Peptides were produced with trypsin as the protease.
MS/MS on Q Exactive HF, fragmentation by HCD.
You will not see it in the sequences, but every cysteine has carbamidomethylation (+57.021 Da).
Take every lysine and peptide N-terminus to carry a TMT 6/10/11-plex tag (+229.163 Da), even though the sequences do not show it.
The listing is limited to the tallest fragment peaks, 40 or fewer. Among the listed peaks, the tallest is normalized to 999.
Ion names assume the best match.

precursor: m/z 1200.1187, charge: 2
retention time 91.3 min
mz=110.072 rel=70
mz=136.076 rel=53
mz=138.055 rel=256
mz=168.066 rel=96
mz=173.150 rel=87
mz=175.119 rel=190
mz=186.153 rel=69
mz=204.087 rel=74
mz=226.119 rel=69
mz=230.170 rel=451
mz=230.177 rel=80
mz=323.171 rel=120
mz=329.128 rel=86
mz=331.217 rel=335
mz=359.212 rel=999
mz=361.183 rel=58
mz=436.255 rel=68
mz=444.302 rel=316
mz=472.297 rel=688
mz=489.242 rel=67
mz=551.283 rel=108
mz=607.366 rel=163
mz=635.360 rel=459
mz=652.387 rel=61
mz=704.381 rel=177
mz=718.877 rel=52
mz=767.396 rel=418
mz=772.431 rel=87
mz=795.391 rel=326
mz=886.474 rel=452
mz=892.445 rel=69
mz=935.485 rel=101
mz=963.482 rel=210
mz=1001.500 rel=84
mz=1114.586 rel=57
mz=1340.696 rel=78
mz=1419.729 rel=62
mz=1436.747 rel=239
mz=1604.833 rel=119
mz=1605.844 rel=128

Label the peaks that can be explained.
y1: 175.119
y3: 361.183
y4: 489.242
y7: 772.431
y8: 886.474
y9: 1001.500
y10: 1114.586
y13: 1436.747
y13++: 718.877
y15: 1604.833
b1: 359.212
b2: 472.297
b3: 635.360
b4: 795.391
b5: 892.445
b6: 963.482
y13-NH3: 1419.729
a1: 331.217
a2: 444.302
a3: 607.366
a4: 767.396
a6: 935.485
internal-PQ: 226.119
internal-PPQ: 323.171
internal-CPA: 329.128
internal-PPQI: 436.255
internal-PPQID: 551.283
Imm-Y: 136.076
tag ion: 230.170
y15 isotope: 1605.844

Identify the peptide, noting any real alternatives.
EIYCPAPPQIDNGIIQGER
Match probability: 0.99

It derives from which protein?
Complement decay-accelerating factor (CD55, P08174), residues 222 to 240.

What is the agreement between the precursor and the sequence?
Calc. m/z 1200.1150, error +3.1 ppm.

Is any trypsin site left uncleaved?
It has none.